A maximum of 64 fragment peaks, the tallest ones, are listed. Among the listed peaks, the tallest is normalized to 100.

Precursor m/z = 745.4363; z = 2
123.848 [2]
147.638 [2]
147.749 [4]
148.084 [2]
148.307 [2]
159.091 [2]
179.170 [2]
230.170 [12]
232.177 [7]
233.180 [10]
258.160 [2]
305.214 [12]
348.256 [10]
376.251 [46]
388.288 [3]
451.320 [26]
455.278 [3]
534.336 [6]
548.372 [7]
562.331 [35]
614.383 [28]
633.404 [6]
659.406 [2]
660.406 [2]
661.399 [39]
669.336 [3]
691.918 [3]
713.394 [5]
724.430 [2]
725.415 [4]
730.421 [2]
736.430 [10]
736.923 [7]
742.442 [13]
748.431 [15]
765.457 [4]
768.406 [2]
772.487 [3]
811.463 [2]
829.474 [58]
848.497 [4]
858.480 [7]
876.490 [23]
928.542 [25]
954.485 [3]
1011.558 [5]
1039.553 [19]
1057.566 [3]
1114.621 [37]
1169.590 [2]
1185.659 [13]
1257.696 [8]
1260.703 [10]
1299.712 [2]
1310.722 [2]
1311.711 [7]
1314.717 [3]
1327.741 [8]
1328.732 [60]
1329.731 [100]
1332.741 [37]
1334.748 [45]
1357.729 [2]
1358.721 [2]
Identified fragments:
y1 +K(+304.21): 451.320
y2 +Y: 614.383
y3 +Q: 742.442
y4 +S: 829.474
y5 +V: 928.542
y6 +W: 1114.621
b1 +(+304.21)-A: 376.251
b2 +W: 562.331
b3 +V: 661.399
b4 +S: 748.431
b5 +Q: 876.490
b6 +Y: 1039.553
y3-H2O: 724.430
y3-NH3: 725.415
y4-H2O: 811.463
b4-H2O: 730.421
b5-H2O: 858.480
a1: 348.256
a2: 534.336
a3: 633.404
a5: 848.497
a6: 1011.558
precursor-H2O++: 736.430
precursor-NH3++: 736.923
imm(W): 159.091
whole tag: 305.214
Proposed peptide: (+304.21)-AWVSQYK(+304.21) [very high]
Calculated mass: 1488.8586 Da; Precursor error: -0.4 ppm; Cleavages seen: 6 of 6; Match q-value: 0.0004; Protein's organism: Mus musculus; Specificity: one end was not made by the enzyme

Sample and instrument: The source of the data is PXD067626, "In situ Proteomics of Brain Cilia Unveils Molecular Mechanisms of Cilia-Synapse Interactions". Derived from Mus musculus. Sample details: extract: streptavidin-enriched biotinylated proteins; fraction: fraction 10. Proteins were cut into peptides with trypsin. Spectra were acquired by HCD fragmentation.